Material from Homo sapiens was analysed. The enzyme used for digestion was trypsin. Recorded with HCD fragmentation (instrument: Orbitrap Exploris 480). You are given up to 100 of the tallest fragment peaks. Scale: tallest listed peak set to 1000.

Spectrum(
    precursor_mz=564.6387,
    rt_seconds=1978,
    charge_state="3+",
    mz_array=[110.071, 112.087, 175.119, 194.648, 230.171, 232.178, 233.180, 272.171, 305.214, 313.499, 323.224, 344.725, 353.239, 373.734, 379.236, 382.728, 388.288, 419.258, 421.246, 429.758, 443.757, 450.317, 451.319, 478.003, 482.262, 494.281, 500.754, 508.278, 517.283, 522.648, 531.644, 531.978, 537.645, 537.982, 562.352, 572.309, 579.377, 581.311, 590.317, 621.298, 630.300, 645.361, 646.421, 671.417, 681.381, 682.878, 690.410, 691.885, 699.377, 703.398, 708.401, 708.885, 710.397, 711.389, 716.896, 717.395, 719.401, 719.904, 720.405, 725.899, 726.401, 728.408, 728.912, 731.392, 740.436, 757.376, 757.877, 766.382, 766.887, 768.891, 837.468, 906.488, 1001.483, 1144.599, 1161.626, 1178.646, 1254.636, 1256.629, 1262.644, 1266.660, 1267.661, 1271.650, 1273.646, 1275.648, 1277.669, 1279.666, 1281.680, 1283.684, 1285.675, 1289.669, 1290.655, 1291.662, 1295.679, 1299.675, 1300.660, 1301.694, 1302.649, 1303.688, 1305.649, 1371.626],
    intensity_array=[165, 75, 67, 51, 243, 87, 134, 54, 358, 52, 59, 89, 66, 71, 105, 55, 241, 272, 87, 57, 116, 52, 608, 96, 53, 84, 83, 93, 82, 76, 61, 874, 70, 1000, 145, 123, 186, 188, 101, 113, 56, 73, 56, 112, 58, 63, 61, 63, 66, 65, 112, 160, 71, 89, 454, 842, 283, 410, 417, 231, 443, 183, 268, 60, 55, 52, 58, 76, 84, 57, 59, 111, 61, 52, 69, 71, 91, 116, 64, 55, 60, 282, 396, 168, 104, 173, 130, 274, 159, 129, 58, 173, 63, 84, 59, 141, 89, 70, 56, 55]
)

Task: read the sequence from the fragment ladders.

The precursor has m/z 564.6387 and charge 3+, which gives a neutral mass of 1690.894 Da.

y ladder from the C-terminus, baseline water + proton = 19.018:
y1 451.319: +432.301 = K(+304.21)
y2 579.377: +128.058 = Q
y4 837.468: +258.091 = possibly E + E
y 1273.646: +436.178 = a gap that this step does not resolve
Subtract the last y ion from the whole peptide (MH+): 418.26 = N with the terminal +304.21

What the steps support is [TMTpro]-N[gap 436.178][gap 258.091]QK[TMTpro]; they leave the rest open.

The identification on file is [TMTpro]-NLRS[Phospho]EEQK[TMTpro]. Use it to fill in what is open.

436.178: LRS[Phospho], 436.184 by calculation
258.091: EE, 258.085 by calculation
Its calculated mass is 1690.890 Da, and the precursor gives 1690.894.

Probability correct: 99%
Ions assigned:
112.09: imm. R-NH3
305.21: whole tag
344.73: b3++
379.24: b4-H3PO4++
419.26: b1
443.76: b5-H3PO4++
451.32: y1
508.28: b6-H3PO4++
531.98: parent-H3PO4+++
562.35: y2-NH3
572.31: b7-H3PO4++
579.38: y2
621.30: b7++
671.42: b3-NH3
690.41: y3-H2O
837.47: y4
906.49: y5-H3PO4
1256.63: y7-NH3
1273.65: y7